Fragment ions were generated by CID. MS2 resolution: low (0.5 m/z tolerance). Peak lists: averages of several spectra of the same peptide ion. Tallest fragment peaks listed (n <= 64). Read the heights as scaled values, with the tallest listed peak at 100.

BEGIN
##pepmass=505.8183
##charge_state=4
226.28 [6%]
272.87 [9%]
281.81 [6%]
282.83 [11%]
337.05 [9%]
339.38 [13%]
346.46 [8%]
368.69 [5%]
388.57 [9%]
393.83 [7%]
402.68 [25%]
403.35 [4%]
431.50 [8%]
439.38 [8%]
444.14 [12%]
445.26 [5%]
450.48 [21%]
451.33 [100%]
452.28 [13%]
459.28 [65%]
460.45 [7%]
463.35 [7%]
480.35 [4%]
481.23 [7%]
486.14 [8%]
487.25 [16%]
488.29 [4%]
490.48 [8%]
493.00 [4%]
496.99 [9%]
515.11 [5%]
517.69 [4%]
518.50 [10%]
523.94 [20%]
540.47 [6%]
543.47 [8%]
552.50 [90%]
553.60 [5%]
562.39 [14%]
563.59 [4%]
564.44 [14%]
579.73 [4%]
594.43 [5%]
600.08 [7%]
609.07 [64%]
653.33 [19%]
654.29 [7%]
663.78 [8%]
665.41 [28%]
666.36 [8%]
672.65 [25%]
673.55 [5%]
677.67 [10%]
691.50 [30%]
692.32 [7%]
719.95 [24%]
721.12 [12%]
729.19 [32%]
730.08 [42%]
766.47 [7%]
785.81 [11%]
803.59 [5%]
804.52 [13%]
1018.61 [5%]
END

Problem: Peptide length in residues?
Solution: 13 residues long.

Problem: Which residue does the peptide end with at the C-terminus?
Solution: The residue is lysine (K).

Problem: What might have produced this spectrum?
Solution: {"[iTRAQ8plex]-GTVEIITPVELIK[iTRAQ8plex]": "99%"}

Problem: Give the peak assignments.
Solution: 226.28 -> y1(2+); 282.83 -> y2(2+); 339.38 -> y3(2+); 450.48 -> b6-H2O(2+); 451.33 -> y1; 452.28 -> y1 isotope; 459.28 -> b6(2+); 463.35 -> b2; 543.47 -> y7-H2O(2+); 552.50 -> y7(2+); 562.39 -> b3; 563.59 -> b3 isotope; 564.44 -> y2; 609.07 -> y8(2+); 665.41 -> y9(2+); 672.65 -> b10(2+); 691.50 -> b4; 692.32 -> b4 isotope; 719.95 -> b11-H2O(2+); 729.19 -> b11(2+); 730.08 -> y10(2+); 785.81 -> b12(2+); 804.52 -> b5; 1018.61 -> b7

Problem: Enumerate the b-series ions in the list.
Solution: b2, b3, b4, b5, b6, b7, b10, b11 and b12.

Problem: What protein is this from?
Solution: Large ribosomal subunit protein uL10z (RPP0A, O04204), residues 153 to 165 (other genes whose proteins hold it: 2).

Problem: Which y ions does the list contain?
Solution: y1, y2, y3, y7, y8, y9 and y10.